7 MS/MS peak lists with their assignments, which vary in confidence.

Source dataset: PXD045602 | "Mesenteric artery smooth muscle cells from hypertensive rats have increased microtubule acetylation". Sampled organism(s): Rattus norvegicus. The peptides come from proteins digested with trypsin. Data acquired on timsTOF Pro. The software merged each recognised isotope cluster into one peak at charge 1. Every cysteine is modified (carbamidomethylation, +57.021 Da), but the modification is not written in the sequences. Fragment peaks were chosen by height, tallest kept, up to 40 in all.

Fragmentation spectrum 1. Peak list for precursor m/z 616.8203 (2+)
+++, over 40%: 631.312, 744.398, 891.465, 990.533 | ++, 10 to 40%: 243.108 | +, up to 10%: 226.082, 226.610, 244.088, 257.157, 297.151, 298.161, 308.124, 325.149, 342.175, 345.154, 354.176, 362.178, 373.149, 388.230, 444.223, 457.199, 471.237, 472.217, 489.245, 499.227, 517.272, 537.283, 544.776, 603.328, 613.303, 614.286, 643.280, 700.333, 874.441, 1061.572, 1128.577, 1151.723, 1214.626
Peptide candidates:
#1 NGAVFINENVR (firm, 99%)
Intensity explained: 90%; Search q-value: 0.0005; Protein match: Glutamyl endopeptidase (sspA, P0C1U8); Specificity: one end was not made by the enzyme
Explained peaks: b3-17 226.08, b3 243.11, y2-17 257.16, b4-17 325.15, b4 342.18, y3 388.23, int NENV 457.20, b5-18 471.24, b5-17 472.22, b5 489.25, y4 517.27, y5-18 613.30, y5-17 614.29, y5 631.31, y6 744.40, y7-17 874.44, y7 891.47, y8 990.53, y9 1061.57

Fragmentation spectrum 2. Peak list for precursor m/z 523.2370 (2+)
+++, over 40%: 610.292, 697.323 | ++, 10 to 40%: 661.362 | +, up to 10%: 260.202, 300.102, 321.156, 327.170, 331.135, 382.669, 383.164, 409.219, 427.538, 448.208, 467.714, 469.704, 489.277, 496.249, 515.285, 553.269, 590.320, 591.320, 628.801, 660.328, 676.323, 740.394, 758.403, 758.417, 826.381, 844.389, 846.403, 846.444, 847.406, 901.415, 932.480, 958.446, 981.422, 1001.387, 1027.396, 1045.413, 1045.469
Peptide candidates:
#1 SGGFSGGSFSR (firm, 99%)
Intensity explained: 61%; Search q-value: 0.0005; Specificity: one end was not made by the enzyme
Explained peaks: b4-18 331.14, y3 409.22, y4 496.25, y5 553.27, y6 610.29, y7 697.32, y8-18 826.38, y8 844.39, y9 901.42, y10 958.45, precursor 1045.47

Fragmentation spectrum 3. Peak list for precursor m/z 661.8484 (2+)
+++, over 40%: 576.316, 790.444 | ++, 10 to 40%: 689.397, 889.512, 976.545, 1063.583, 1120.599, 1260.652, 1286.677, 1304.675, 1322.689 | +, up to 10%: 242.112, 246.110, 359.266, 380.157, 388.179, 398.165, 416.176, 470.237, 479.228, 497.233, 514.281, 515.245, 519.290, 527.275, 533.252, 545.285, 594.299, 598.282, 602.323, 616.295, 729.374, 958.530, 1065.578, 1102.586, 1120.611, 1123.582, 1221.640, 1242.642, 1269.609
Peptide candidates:
#1 TTGSSVTLGCLVK (firm, 99%)
Intensity explained: 78%; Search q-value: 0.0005; Specificity: one end was not made by the enzyme
Explained peaks: b3-18 242.11, y3 359.27, b5-18 416.18, b6-18 515.25, y4 519.29, b6 533.25, y5 576.32, y12-18^2 602.32, b7-18 616.30, y6 689.40, b8-18 729.37, y7 790.44, y8 889.51, y9-18 958.53, y9 976.55, y10 1063.58, y11-18 1102.59, y11 1120.60, y12 1221.64, precursor 1322.69

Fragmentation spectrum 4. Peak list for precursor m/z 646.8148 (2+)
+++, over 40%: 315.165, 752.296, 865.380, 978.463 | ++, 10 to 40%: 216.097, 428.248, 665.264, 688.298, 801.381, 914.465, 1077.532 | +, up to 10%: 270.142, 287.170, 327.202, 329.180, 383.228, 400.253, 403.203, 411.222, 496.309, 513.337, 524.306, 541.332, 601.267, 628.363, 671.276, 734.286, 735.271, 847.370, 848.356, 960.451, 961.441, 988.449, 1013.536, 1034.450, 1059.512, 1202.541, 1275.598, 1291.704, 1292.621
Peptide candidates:
#1 TNVILSM(+15.99)DNNR (firm, 99%)
Intensity explained: 92%; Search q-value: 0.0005; Specificity: one end was not made by the enzyme
Explained peaks: b2 216.10, a3 287.17, b3 315.17, int NVI 327.20, a4 400.25, y3 403.20, b4-17 411.22, b4 428.25, a5 513.34, b5-17 524.31, b5 541.33, y5-64 601.27, b6 628.36, y5 665.26, y6-64 688.30, y6-18 734.29, y6-17 735.27, y6 752.30, y7-64 801.38, y7-18 847.37, y7-17 848.36, y7 865.38, y8-64 914.47, y8-18 960.45, y8-17 961.44, y8 978.46, y9-64 1013.54, y9-18 1059.51, y9 1077.53, precursor 1292.62

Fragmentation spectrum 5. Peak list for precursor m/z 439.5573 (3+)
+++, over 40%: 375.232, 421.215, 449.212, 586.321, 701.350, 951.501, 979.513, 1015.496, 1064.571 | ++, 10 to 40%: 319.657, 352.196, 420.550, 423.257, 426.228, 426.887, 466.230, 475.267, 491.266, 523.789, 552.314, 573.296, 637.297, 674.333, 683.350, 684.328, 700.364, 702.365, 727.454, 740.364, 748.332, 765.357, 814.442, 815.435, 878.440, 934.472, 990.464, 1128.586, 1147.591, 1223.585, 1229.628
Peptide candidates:
#1 STLHLQM(+15.99)DSLR (fair, 75%)
Explained peaks: int TLH 352.20, y3 375.23, b4-18 421.22, b5 552.31, y5-64 573.30, y5 637.30, y6-17 748.33, y6 765.36, y7-64 814.44, y7 878.44, y8-64 951.50, y8 1015.50, y9 1128.59, y10 1229.63

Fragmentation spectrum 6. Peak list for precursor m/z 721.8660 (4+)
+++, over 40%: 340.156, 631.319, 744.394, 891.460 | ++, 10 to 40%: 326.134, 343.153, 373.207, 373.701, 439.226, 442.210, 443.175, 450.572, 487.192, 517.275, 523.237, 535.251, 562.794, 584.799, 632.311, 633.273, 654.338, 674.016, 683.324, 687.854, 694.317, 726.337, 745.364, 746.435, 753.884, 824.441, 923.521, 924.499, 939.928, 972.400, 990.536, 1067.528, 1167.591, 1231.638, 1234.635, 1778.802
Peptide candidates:
#1 NEVIGIHWGGVPNEFNGAVFINENVR picked at isotope +3 (tentative, 55%)
Explained peaks: b3-17 326.13, b7-18^2 373.21, b7-17^2 373.70, b4-17 439.23, y4 517.28, y5 631.32, y6 744.39, y7 891.46, y8 990.54

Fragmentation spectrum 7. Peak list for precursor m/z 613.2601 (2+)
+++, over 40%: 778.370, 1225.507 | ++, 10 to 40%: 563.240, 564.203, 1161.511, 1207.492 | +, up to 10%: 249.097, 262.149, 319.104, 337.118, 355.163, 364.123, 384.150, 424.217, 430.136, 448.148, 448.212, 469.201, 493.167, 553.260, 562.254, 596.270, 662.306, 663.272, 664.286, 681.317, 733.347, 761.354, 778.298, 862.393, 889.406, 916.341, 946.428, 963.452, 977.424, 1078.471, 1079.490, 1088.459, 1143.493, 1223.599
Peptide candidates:
#1 M(+15.99)N(+0.98)GQPQENYK (good, 95%)
Intensity explained: 60%
Explained peaks: int PQE 355.16, b4-64 384.15, y3 424.22, b4-18 430.14, b4 448.15, int PQEN 469.20, y4 553.26, y5-17 664.29, y5 681.32, y6 778.37, y7-17 889.41, b8 916.34, y8-17 946.43, y8 963.45, y9 1078.47, precursor 1225.51